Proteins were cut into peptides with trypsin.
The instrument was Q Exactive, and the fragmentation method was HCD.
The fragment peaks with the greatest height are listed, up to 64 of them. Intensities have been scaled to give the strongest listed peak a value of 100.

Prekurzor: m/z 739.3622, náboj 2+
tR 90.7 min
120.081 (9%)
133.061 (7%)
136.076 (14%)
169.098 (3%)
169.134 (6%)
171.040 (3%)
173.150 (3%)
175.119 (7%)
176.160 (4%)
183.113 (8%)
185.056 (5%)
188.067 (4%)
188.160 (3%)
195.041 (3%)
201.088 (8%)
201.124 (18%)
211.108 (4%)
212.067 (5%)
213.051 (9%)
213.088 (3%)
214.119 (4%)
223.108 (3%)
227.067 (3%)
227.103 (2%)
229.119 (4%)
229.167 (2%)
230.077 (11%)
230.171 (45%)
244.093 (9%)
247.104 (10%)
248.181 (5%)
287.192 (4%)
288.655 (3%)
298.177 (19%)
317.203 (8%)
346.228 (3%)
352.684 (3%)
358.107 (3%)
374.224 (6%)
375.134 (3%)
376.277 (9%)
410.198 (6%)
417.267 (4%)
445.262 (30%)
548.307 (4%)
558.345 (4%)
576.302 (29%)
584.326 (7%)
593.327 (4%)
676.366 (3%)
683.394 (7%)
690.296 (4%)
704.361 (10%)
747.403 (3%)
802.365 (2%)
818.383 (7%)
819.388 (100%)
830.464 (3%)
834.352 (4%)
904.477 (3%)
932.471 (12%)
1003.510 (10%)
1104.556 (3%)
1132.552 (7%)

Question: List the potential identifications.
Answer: {"[TMT6plex]-GSAMQDLAEVNN": "confident"}

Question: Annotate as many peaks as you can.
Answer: 133.061 = y1, 247.104 = y2, 287.192 = b1, 374.224 = b2, 445.262 = b3, 576.302 = b4, 704.361 = b5, 819.388 = b6, 932.471 = b7, 1003.510 = b8, 1132.552 = b9, 230.077 = y2-NH3, 802.365 = b6-NH3, 346.228 = a2, 417.267 = a3, 548.307 = a4, 676.366 = a5, 904.477 = a7, 1104.556 = a9, 201.088 = internal AE, 201.124 = internal DL-CO, 214.119 = internal VN, 229.119 = internal DL, 244.093 = internal QD, 375.134 = internal MQD, 230.171 = tag ion

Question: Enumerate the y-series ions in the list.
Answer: y1 and y2.